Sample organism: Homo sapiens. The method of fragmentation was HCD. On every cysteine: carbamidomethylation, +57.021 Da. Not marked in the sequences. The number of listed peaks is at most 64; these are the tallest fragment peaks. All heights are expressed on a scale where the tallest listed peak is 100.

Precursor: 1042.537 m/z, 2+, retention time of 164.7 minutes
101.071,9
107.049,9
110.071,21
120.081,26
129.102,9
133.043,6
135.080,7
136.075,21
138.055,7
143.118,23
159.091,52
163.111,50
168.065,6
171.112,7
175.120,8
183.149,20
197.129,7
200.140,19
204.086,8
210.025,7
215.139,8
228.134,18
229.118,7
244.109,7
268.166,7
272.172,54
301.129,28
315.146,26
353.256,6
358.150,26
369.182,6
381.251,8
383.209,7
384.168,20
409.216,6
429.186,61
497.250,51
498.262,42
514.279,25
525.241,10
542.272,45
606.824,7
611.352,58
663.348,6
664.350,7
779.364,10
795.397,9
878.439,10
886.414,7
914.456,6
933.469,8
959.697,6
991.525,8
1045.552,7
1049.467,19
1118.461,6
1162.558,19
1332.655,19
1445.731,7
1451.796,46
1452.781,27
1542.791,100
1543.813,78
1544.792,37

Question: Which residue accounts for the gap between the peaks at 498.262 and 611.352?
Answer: The step is 113.090; leucine or isoleucine (L/I) has residue mass 113.084 and matches it.

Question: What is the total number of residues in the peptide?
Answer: The peptide has 18 residues.

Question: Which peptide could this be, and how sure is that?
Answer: AGWNIPIGLLYCDLPEPR - secure

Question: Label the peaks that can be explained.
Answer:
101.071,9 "a2"
107.049,9 "?"
110.071,21 "?"
120.081,26 "?"
129.102,9 "?"
133.043,6 "C(cam) immonium"
135.080,7 "?"
136.075,21 "Y immonium"
138.055,7 "?"
143.118,23 "internal IG-CO"
159.091,52 "W immonium"
163.111,50 "?"
168.065,6 "?"
171.112,7 "internal IG"
175.120,8 "y1"
183.149,20 "?"
197.129,7 "?"
200.140,19 "internal NI-CO"
204.086,8 "?"
210.025,7 "?"
215.139,8 "?"
228.134,18 "internal NI"
229.118,7 "internal DL"
244.109,7 "internal GW"
268.166,7 "internal PIG"
272.172,54 "y2"
301.129,28 "internal WN"
315.146,26 "b3"
353.256,6 "?"
358.150,26 "internal GWN"
369.182,6 "?"
381.251,8 "internal IPIG"
383.209,7 "y3-H2O"
384.168,20 "?"
409.216,6 "?"
429.186,61 "b4"
497.250,51 "?"
498.262,42 "y4"
514.279,25 "a5"
525.241,10 "b5-NH3"
542.272,45 "b5"
606.824,7 "?"
611.352,58 "y5"
663.348,6 "?"
664.350,7 "?"
779.364,10 "?"
795.397,9 "?"
878.439,10 "?"
886.414,7 "y7"
914.456,6 "?"
933.469,8 "?"
959.697,6 "?"
991.525,8 "?"
1045.552,7 "?"
1049.467,19 "y8"
1118.461,6 "?"
1162.558,19 "y9"
1332.655,19 "y11"
1445.731,7 "y12"
1451.796,46 "?"
1452.781,27 "?"
1542.791,100 "y13"
1543.813,78 "?"
1544.792,37 "?"

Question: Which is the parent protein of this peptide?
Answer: Serotransferrin (TF, P02787), residues 145 to 162.

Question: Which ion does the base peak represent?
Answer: The m/z 1542.791 peak is y13, meaning the last 13 residues (PIGLLYCDLPEPR), charge 1+.